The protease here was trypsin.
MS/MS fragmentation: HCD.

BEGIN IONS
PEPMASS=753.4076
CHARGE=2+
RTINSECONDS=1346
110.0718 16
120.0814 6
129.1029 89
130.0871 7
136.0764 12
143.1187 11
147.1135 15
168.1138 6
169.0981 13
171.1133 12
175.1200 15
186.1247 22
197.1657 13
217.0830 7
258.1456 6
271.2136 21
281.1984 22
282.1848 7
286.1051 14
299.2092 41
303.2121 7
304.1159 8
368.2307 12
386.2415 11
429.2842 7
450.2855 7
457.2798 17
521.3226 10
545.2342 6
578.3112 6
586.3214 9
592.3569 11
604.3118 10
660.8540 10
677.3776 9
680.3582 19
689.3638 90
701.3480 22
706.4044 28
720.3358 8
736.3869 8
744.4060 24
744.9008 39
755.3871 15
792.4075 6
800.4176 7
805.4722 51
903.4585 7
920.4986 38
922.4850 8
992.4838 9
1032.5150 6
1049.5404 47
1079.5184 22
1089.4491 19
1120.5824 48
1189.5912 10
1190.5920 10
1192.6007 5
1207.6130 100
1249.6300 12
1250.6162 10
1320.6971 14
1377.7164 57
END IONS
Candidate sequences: {"KGISAEDVNAAFRK": "about even, 50%", "KGLSAEDVNAAFRK": "about even, 50%"}
I/L variants: identical fragment masses.
Annotated peaks (first sequence): y11 1207.6130; y13 2+ 689.3638; y1-H2O 129.1029; y13 1377.7164; y7 805.4722; y10 1120.5824; y9 1049.5404; b3 299.2092; precursor-NH3 2+ 744.9008; y8 920.4986; y6 706.4044; precursor-H2O 2+ 744.4060; b2 186.1247; b7 701.3480; b3-H2O 281.1984; a3 271.2136; b13 2+ 680.3582; b5 457.2798; y1 147.1135; y12 1320.6971; b2-NH3 169.0981; int GI 171.1133; b4-H2O 368.2307; b4 386.2415; y5 592.3569; int GI-CO 143.1187; y11-NH3 1190.5920; y4 521.3226; y12 2+ 660.8540; y11-H2O 1189.5912; y11 2+ 604.3118; b6 586.3214; y2 303.2121; y3 450.2855; b8 800.4176; a5 429.2842; y1-NH3 130.0871; b3-NH3 282.1848; b2-H2O 168.1138; int GIS 258.1456; Imm-F 120.0814; y9-NH3 1032.5150